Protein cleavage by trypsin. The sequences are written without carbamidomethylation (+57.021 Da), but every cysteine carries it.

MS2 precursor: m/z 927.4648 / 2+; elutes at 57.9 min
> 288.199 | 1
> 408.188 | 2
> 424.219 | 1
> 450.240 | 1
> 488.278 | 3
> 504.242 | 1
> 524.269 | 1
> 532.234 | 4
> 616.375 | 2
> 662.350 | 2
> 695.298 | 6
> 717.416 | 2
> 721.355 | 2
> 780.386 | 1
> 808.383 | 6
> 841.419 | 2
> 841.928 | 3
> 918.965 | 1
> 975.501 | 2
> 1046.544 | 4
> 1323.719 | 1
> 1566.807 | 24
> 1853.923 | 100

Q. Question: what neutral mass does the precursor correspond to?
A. In daltons, 1852.915, from (m/z − 1.00728) × 2.

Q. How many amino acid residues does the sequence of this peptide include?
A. Length: 16 residues.

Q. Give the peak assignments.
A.
288.199 y2
408.188 PFY internal
424.219 FYI internal
488.278 y4
504.242 a5
532.234 b5
616.375 y5
695.298 b6
717.416 y6
721.355 PFYIAE internal
780.386 a7
808.383 b7
841.419 y14 2+
841.928 y14 2+ isotope
918.965 precursor-NH3 2+
975.501 y8
1046.544 y9
1566.807 y13
1853.923 precursor

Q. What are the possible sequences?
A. TADPFYIAEETKAELR, 0.99